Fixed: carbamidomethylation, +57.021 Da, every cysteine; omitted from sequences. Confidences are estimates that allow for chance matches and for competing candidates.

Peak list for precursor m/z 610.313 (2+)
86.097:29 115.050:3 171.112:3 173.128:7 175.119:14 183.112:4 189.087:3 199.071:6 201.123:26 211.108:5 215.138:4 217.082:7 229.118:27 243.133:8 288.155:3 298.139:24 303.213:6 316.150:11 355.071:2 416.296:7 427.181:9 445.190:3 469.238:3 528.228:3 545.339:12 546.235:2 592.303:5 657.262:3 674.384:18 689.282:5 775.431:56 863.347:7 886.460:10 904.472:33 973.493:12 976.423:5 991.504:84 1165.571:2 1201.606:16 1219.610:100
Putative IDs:
  (+27.99)-SISETEELKR | toss-up, 60%
  S(+27.99)ISETEELKR | long shot, 25%
The fragments leave the site open.
Neutral mass: 1218.611 Da
Peak labels (top candidate): 86.10 = imm L/I, 175.12 = y1, 189.09 = SE-CO internal, 199.07 = SE-H2O internal, 201.12 = a2, 211.11 = b2-H2O, 215.14 = EL-CO internal, 217.08 = SE internal, 229.12 = b2, 243.13 = EL internal, 288.16 = a3, 298.14 = b3-H2O, 303.21 = y2, 316.15 = b3, 416.30 = y3, 427.18 = b4-H2O, 445.19 = b4, 528.23 = b5-H2O, 545.34 = y4, 546.24 = b5, 674.38 = y5, 775.43 = y6, 886.46 = y7-H2O, 904.47 = y7, 973.49 = y8-H2O, 991.50 = y8, 1219.61 = precursor

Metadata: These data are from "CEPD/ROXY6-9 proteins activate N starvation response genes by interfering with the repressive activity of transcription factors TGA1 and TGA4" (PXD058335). The sample material stems from Arabidopsis thaliana. Experimental condition: strain: Col-0; material: root; treatment: biotin 150 µM, 1 h; extract: streptavidin pull-down of biotinylated proteins. Digestion protease: trypsin. The instrument was Q Exactive HF. The peak lists were processed by MaxQuant, which moves fragments of known charge to their 1+ m/z.